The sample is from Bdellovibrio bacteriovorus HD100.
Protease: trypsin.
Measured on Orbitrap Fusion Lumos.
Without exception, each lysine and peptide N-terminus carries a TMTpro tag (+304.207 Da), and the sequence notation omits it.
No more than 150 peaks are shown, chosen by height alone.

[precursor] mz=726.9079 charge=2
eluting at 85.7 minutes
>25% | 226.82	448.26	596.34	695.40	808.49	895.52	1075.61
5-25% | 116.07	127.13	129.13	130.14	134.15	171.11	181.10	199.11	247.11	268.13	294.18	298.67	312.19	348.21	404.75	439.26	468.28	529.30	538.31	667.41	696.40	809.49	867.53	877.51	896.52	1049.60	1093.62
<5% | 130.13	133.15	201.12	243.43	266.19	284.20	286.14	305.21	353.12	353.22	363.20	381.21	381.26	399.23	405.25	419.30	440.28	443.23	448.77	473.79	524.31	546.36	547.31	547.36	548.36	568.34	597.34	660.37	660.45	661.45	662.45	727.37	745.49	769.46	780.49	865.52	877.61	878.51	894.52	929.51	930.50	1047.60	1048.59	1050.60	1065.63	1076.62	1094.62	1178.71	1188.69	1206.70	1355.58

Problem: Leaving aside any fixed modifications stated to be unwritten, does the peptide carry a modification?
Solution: Nope.

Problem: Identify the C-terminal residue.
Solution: It is proline (P).

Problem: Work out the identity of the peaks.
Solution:
m/z 116.07: y(1) +P
m/z 247.11: y(2) +M
m/z 468.28: b(1) +Y
m/z 596.34: b(2) +Q
m/z 695.40: b(3) +V
m/z 808.49: b(4) +L
m/z 895.52: b(5) +S
m/z 1093.62: b(7) +PT
m/z 1206.70: b(8) +L
m/z 443.23: y(4)-H2O
m/z 877.51: b(5)-H2O
m/z 1075.61: b(7)-H2O
m/z 1188.69: b(8)-H2O
m/z 440.28: a(1)
m/z 568.34: a(2)
m/z 667.41: a(3)
m/z 780.49: a(4)
m/z 867.53: a(5)
m/z 1065.63: a(7)
m/z 1178.71: a(8)
m/z 171.11: internal PT-CO
m/z 181.10: internal PT-H2O
m/z 199.11: internal PT
m/z 201.12: internal LS
m/z 268.13: internal SPT-H2O
m/z 286.14: internal SPT
m/z 294.18: internal PTL-H2O
m/z 312.19: internal PTL
m/z 399.23: internal LSPT
m/z 305.21: tag ion
m/z 127.13: reporter
m/z 129.13: reporter
m/z 130.13: reporter
m/z 130.14: reporter
m/z 133.15: reporter
m/z 134.15: reporter
m/z 597.34: b(2) isotope
m/z 696.40: b(3) isotope
m/z 809.49: b(4) isotope
m/z 878.51: b(5)-H2O isotope
m/z 896.52: b(5) isotope
m/z 1076.62: b(7)-H2O isotope
m/z 1094.62: b(7) isotope

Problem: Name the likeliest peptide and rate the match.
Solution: YQVLSPTLMP [99%]